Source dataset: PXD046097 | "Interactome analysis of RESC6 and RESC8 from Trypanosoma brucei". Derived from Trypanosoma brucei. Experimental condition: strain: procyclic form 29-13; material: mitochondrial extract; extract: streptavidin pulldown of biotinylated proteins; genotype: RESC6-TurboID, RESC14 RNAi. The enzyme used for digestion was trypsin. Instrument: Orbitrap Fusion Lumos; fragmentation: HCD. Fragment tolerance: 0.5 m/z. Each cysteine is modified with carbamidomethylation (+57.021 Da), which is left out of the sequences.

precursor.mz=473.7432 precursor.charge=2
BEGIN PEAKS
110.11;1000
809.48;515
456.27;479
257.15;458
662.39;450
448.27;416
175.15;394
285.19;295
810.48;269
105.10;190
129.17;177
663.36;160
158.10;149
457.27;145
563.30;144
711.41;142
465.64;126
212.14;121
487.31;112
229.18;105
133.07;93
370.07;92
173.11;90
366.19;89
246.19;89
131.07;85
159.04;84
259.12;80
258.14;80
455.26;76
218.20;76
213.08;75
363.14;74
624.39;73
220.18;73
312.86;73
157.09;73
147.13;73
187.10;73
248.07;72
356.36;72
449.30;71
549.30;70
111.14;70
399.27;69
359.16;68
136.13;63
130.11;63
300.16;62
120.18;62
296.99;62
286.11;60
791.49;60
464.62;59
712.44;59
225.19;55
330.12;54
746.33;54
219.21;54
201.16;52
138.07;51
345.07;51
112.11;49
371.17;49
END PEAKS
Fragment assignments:
175.15: y1+
448.27: y4+
563.30: y5+
662.39: y6+
809.48: y7+
285.19: b2+
157.09: y1-H2O+
158.10: y1-NH3+
259.12: y2-NH3+
330.12: y3-NH3+
791.49: y7-H2O+
366.19: b3-H2O+
257.15: a2+
356.36: a3+
120.18: imm(F)
449.30: y4+ M+1
663.36: y6+ M+1
810.48: y7+ M+1
Leading candidate: HFVDTATR [confident]
Calculated mass: 945.4668 Da
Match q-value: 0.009
Precursor neutral mass: 945.472 Da
Stretches of unproven order: T5-T7